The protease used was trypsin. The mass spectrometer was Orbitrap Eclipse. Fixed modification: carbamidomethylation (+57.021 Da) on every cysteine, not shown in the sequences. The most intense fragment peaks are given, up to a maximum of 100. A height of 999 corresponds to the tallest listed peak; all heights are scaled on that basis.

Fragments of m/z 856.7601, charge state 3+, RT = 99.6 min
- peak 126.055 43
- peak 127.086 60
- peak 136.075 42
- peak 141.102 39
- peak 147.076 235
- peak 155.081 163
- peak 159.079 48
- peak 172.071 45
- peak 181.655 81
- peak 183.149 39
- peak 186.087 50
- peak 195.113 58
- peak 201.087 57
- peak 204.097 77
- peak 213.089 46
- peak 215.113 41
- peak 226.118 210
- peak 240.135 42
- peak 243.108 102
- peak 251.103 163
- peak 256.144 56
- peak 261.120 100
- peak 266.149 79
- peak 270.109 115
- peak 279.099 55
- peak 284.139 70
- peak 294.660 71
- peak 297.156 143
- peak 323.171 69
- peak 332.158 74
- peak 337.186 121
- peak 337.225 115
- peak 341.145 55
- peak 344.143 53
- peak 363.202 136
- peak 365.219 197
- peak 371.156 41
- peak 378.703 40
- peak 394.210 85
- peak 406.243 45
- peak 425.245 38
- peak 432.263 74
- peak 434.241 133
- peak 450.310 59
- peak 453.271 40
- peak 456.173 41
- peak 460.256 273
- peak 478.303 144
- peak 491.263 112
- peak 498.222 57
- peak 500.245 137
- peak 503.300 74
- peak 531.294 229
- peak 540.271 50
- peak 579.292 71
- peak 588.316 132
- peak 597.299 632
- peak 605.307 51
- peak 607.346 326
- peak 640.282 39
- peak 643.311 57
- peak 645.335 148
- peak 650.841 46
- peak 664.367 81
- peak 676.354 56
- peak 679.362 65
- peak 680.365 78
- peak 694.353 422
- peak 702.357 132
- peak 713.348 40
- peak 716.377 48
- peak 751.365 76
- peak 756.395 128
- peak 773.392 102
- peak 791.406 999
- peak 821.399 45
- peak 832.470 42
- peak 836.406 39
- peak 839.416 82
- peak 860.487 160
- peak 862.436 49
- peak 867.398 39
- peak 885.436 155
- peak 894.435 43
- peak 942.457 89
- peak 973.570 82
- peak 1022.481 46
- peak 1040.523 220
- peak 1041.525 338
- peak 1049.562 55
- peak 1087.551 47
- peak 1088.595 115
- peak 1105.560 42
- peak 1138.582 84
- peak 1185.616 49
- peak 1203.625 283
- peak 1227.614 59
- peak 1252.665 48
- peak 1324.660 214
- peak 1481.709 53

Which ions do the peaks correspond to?
147.076 is y2 +GA; 204.097 is y3 +G; 261.120 is y4 +G; 332.158 is y5 +A; 500.245 is y7 +PA; 597.299 is y8 +P; 694.353 is y9 +P; 791.406 is y10 +P; 862.436 is y11 +A; 1087.551 is y14 +PGA; 279.099 is b2 +DY; 643.311 is b6; 756.395 is b7 +L; 885.436 is b8 +E; 942.457 is b9 +G; 1138.582 is b11 +PV; 1481.709 is b14 +LDD; 186.087 is y3-H2O; 243.108 is y4-H2O; 251.103 is a2; 172.071 is internal GGG; 226.118 is internal PGA; 240.135 is internal AAP; 266.149 is internal APP; 270.109 is internal DPG; 297.156 is internal PGAA; 337.186 is internal AAPP; 341.145 is internal DPGA; 344.143 is internal LDD; 363.202 is internal APPP; 365.219 is internal PGPI; 394.210 is internal PGAAP; 434.241 is internal PPPAA; 453.271 is internal PILE; 460.256 is internal PPPPA; 478.303 is internal PGPIL; 491.263 is internal PGAAPP; 531.294 is internal PPPPAA; 607.346 is internal PGPILE; 136.075 is imm(Y)

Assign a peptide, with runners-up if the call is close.
DYPGPILEGPVLDDPGAAPPPPAAGGGA
Conf.: high

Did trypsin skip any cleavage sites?
Zero missed sites.

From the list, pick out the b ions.
b2, b6, b7, b8, b9, b11 and b14.